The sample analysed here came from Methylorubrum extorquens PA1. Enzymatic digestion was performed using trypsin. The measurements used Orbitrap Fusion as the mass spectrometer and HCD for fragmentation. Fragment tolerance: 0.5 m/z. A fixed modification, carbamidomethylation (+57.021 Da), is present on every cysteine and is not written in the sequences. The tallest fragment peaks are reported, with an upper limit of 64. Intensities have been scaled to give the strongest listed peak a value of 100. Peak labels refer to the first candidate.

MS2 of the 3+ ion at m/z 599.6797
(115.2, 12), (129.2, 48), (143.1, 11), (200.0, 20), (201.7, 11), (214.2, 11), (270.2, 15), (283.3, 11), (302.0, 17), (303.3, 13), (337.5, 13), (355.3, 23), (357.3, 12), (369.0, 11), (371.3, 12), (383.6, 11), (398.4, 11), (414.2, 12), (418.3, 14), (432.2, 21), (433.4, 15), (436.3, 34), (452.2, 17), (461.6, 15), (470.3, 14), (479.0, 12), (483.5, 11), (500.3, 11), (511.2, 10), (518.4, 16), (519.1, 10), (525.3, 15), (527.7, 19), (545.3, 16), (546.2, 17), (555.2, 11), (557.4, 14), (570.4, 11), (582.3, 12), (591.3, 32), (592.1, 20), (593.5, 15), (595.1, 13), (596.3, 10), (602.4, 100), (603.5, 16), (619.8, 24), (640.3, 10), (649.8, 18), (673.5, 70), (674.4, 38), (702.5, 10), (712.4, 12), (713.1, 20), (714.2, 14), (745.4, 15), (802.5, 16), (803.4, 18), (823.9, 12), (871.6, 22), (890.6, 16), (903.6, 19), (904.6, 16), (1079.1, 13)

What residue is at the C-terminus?
Residue: arginine (R).

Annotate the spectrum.
a2+ at 214.2; y2+ at 303.3; b3+ at 355.3; y3+ at 432.2; y4+ at 545.3; y5+ at 602.4; y5+ M+1 at 603.5; y6+ at 673.5; y6+ M+1 at 674.4; y7+ at 802.5; y8+ at 903.6

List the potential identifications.
1) IKLLGVAQATEAGIEQR - 99%

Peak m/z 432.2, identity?
At m/z 432.2 the ion is y3+, which denotes the last 3 residues (EQR), charge 1+.

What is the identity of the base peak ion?
m/z 602.4: y5+, the last 5 residues (GIEQR), charge 1+.

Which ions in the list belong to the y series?
y2, y3, y4, y5, y6, y7 and y8.